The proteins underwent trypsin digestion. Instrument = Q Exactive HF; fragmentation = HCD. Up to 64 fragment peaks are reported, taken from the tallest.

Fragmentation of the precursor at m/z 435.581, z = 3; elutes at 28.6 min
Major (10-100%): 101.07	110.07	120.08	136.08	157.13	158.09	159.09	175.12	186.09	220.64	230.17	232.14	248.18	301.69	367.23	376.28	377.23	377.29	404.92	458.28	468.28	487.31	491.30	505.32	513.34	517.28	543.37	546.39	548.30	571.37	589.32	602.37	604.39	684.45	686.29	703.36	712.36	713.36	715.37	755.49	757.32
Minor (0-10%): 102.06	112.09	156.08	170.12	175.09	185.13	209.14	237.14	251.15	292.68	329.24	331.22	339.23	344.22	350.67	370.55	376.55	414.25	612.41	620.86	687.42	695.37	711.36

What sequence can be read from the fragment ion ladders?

Taking the precursor at m/z 435.581 with its charge of 3+, we get a neutral mass of 1303.721 Da.

Here is the y series, read from the C-terminus and starting from water plus a proton (19.018):
y1 376.28: +357.26 = K(+229.16)
y2 505.32: +129.04 = E
y3 602.37: +97.05 = P
From the end of the y ladder to the whole peptide (MH+): 702.36 = residues not identified by this step

b ladder from the N-terminus, baseline proton = 1.007:
b1 377.23: +376.22 = F with the terminal +229.16
b3 589.32: +212.09 = possibly D + P
b4 703.36: +114.04 = N
The gap from the last b ion to the whole peptide (MH+, less water) is 583.36, which corresponds to residues not identified by this step

These steps get as far as (tmt)-F[212.09]NPEK(tmt), leaving the gaps open.

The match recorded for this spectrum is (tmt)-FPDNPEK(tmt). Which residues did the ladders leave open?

212.09: PD, 212.080 by calculation
Total: 1303.718 Da calculated, 1303.721 Da from the precursor.

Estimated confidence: good
Fragment annotation: imm(E) at 102.06, imm(F) at 120.08, cleaved tag at 230.17, y3-H2O 2+ at 292.68, y3 2+ at 301.69, y1 at 376.28, b1 at 377.23, y2-H2O at 487.31, y2 at 505.32, b3 at 589.32, y3 at 602.37, b4 at 703.36